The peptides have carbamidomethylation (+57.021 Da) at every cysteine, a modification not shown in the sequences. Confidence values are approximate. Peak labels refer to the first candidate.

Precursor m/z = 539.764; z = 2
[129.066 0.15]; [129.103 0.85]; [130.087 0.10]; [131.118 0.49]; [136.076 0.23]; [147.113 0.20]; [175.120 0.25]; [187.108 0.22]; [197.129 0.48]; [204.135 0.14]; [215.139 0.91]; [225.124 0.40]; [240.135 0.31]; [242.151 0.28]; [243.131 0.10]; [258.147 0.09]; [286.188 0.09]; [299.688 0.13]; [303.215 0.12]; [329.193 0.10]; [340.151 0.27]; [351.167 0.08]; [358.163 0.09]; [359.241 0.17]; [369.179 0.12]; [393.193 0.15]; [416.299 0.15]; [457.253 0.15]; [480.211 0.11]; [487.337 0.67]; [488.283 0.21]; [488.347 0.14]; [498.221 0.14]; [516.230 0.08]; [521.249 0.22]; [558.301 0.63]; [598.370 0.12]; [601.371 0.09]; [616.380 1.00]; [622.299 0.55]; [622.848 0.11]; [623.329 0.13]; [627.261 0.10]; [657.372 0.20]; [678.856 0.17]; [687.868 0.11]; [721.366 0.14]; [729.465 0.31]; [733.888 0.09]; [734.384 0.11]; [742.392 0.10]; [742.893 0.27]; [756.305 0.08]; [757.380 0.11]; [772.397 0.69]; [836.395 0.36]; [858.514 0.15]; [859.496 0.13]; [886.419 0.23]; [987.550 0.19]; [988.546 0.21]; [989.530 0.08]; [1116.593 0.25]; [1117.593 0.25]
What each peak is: {"175.120": "y1", "393.193": "y3", "521.249": "y4", "622.299": "y5", "721.366": "y6", "836.395": "y7", "243.131": "b2", "358.163": "b3", "757.380": "b7", "329.193": "y3-CH4SO", "457.253": "y4-CH4SO", "558.301": "y5-CH4SO", "657.372": "y6-CH4SO", "772.397": "y7-CH4SO", "225.124": "b2-H2O", "340.151": "b3-H2O", "215.139": "a2"}
Proposed sequence: EIDVTQAM(ox)R (prob. 99%)
Mods: oxidation on M8
Calculated mass: 1077.5125 Da
Cleavages seen: 7 of 8
Protein match: Angiotensin-converting enzyme (BmAcer, Q9NDS8)
Protein's organism: Bombyx mori
Precursor neutral mass: 1077.513 Da

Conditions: In terms of species, the sample is from Bombyx mori. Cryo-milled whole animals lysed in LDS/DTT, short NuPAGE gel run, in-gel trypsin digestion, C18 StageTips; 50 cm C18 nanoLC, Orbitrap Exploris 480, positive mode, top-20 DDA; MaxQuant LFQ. Recorded for this sample: material: whole animal; time: pupa, day 3 post-pupation; stage: pupa. The digestion used trypsin. The peptide ions were fragmented by HCD; the mass spectrometer was Orbitrap Exploris 480.